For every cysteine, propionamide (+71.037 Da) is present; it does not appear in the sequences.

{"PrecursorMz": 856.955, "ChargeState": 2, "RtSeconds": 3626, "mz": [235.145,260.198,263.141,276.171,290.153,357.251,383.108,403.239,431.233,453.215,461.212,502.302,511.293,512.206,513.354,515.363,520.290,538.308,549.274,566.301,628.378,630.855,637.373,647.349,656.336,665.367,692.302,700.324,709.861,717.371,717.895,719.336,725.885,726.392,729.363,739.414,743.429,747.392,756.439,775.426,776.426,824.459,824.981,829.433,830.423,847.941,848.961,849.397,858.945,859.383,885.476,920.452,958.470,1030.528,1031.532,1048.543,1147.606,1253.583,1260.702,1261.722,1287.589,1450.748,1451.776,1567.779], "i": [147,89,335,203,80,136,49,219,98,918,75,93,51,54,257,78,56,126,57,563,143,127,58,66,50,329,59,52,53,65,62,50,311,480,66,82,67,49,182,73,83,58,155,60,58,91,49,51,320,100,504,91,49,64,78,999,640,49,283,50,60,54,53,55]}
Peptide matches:
#1 YVW[Trp->Kynurenin]LVYEQDRPLK (very likely)
Formula: C81H121N19O22; Theoretical neutral mass: 1711.8934 Da; Cleavages seen: 11 of 12; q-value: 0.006; From protein: Phosphatidylethanolamine-binding protein 1 (PEBP1, P30086); Residues: 120-132; Observed mass: 1711.895 Da
Marked peaks: {"a2": 235.145, "y2": 260.198, "b2": 263.141, "internal VW[Trp->Kynurenin]": 290.153, "y3": 357.251, "internal VW[Trp->Kynurenin]L": 403.239, "b3": 453.215, "internal VW[Trp->Kynurenin]LV": 502.302, "y4": 513.354, "a4": 538.308, "b4": 566.301, "y5": 628.378, "y10^2": 630.855, "a5": 637.373, "b5-H2O": 647.349, "b5": 665.367, "y11-NH3^2": 717.371, "y11^2": 725.885, "y11^2 isotope": 726.392, "y6-NH3": 739.414, "y6": 756.439, "y12^2": 775.426, "precursor-H2O^2": 847.941, "y7": 885.476, "y8-H2O": 1030.528, "y8-NH3": 1031.532, "y8": 1048.543, "y9": 1147.606, "y10": 1260.702}

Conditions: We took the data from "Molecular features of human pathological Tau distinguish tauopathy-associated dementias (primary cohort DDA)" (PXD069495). Taxonomy: Homo sapiens. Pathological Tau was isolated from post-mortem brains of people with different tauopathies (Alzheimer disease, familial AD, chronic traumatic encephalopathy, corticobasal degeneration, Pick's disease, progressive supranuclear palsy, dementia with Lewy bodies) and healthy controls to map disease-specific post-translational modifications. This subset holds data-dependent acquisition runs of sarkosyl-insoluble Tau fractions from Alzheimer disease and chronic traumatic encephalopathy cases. Protease used: trypsin. The mass spectrometer was timsTOF Pro.